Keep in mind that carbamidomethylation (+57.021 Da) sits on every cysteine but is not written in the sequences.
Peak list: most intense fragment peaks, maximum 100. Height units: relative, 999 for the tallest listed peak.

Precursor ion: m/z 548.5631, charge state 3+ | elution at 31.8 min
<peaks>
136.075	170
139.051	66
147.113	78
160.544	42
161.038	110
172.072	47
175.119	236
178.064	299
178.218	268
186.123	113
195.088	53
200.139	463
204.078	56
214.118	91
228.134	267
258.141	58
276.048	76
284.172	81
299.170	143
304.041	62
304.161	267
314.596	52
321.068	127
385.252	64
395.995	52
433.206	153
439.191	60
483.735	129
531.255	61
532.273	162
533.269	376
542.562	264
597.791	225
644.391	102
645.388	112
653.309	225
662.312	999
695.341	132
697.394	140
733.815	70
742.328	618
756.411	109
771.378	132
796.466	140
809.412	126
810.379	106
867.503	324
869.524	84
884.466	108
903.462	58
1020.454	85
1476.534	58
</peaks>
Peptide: CCEEVRDYVEER
Est. probability: 0.99
Next best: n/a
Modifications: only the fixed ones; Calculated mass: 1642.6716 Da; Precursor mass error: -2.5 ppm; Bond coverage: 10 of 11; Taxon: Homo sapiens; Order taken from the database: R6-D7
Annotation:
136.075: Y immonium
175.119: y1
304.161: y2
321.068: b2
433.206: y3
483.735: y7(2+)
532.273: y4
533.269: y8(2+)
542.562: precursor-18(3+)
597.791: y9(2+)
653.309: y10-18(2+)
662.312: y10(2+)
695.341: y5
733.815: y11-17(2+)
742.328: y11(2+)
Probable co-eluting peptide: NLAVSQVVHK/2 at m/z 547.82, with y1 147.113, b2 228.134, y2 284.172, b3 299.170, y6 697.394, y7 796.466, y8 867.503

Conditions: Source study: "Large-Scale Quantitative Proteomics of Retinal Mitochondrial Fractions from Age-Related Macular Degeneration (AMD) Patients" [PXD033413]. In terms of species, the sample is from Homo sapiens. Experimental condition: material: retinal pigment epithelium, organelle-enriched fraction; clinical group: early AMD (Minnesota Grading System stage 2). For digestion, trypsin was used. Instrument for these spectra: Orbitrap Fusion Lumos.